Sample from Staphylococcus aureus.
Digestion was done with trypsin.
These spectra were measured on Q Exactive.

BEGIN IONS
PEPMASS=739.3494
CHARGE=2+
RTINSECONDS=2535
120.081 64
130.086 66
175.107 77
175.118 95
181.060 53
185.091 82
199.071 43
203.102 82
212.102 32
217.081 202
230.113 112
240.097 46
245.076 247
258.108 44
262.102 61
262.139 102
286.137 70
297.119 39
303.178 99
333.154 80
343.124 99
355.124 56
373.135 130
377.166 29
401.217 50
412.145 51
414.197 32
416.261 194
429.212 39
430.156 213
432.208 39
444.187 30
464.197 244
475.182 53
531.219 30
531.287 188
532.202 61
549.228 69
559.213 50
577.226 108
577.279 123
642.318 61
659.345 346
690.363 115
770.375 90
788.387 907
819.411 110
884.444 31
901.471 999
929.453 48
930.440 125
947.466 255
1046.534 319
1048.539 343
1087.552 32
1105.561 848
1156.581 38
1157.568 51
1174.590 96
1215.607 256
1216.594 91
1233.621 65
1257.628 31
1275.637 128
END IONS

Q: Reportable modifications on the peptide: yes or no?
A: No, there is none to report.

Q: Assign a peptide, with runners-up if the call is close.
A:
#1 DEQGFIEQDIQR, probability 99%

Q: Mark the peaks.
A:
901.471	y7
788.387	y6
1105.561	y9
659.345	y5
1048.539	y8
1215.607	y10-H2O
245.076	b2
430.156	b4
217.081	a2
416.261	y3
531.287	y4
373.135	b3
230.113	EQ-CO internal
577.226	b5
303.178	y2
175.118	y1
1216.594	y10-NH3
770.375	y6-H2O
333.154	QGF internal
549.228	a5
1233.621	y10
120.081	imm F
642.318	y5-NH3
355.124	b3-H2O
412.145	b4-H2O
559.213	b5-H2O
240.097	EQ-H2O internal
258.108	EQ internal
1087.552	y9-H2O
884.444	y7-NH3
Apparently also in the isolation window: TTTQVQELISDDK (2+), giving b2 203.102, y2 262.139, y3 377.166, b4 432.208, y4 464.197, y5 577.279, y6 690.363, y7 819.411, y8 947.466, y9 1046.534, y10 1174.590, y11 1275.637